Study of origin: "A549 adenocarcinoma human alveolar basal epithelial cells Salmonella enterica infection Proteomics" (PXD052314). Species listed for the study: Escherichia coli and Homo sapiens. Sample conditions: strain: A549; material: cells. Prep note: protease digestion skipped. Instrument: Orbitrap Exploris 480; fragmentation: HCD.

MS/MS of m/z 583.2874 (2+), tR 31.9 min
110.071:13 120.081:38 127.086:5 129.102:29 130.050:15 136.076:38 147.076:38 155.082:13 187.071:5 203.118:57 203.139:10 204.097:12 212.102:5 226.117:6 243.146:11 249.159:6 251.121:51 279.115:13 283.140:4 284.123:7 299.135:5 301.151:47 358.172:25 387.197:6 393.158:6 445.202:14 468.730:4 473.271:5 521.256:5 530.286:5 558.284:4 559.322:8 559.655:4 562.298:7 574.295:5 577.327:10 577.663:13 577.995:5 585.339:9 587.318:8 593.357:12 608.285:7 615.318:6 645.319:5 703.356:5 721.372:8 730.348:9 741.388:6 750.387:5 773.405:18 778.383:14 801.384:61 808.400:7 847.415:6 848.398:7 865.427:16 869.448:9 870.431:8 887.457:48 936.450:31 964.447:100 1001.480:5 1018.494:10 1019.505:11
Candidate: FMNKSLSGPGQ
Reliability: 99%
Other possibilities: n/a
Mods: none | Molecular formula: C50H80N14O16S | Calculated mass: 1164.5597 Da | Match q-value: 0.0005 | Precursor neutral mass: 1164.560 Da | Residues whose order the peaks leave open: none
Peaks accounted for:
110.071 13 unassigned
120.081 38 immonium F
127.086 5 int GP-CO
129.102 29 unassigned
130.050 15 y1-NH3
136.076 38 unassigned
147.076 38 y1
155.082 13 int GP
187.071 5 y2-NH3
203.118 57 unassigned
203.139 10 unassigned
204.097 12 y2
212.102 5 int GPG
226.117 6 unassigned
243.146 11 int NK
249.159 6 unassigned
251.121 51 a2
279.115 13 b2
283.140 4 y3-H2O
284.123 7 y3-NH3
299.135 5 int SGPG
301.151 47 y3
358.172 25 y4
387.197 6 unassigned
393.158 6 b3
445.202 14 y5
468.730 4 unassigned
473.271 5 unassigned
521.256 5 b4
530.286 5 unassigned
558.284 4 y6
559.322 8 unassigned
559.655 4 unassigned
562.298 7 unassigned
574.295 5 unassigned
577.327 10 unassigned
577.663 13 unassigned
577.995 5 unassigned
585.339 9 unassigned
587.318 8 unassigned
593.357 12 unassigned
608.285 7 b5
615.318 6 unassigned
645.319 5 y7
703.356 5 b6-H2O
721.372 8 b6
730.348 9 unassigned
741.388 6 unassigned
750.387 5 unassigned
773.405 18 y8
778.383 14 unassigned
801.384 61 unassigned
808.400 7 b7
847.415 6 b8-H2O
848.398 7 b8-NH3
865.427 16 b8
869.448 9 y9-H2O
870.431 8 y9-NH3
887.457 48 y9
936.450 31 unassigned
964.447 100 unassigned
1001.480 5 b10-H2O
1018.494 10 y10
1019.505 11 b10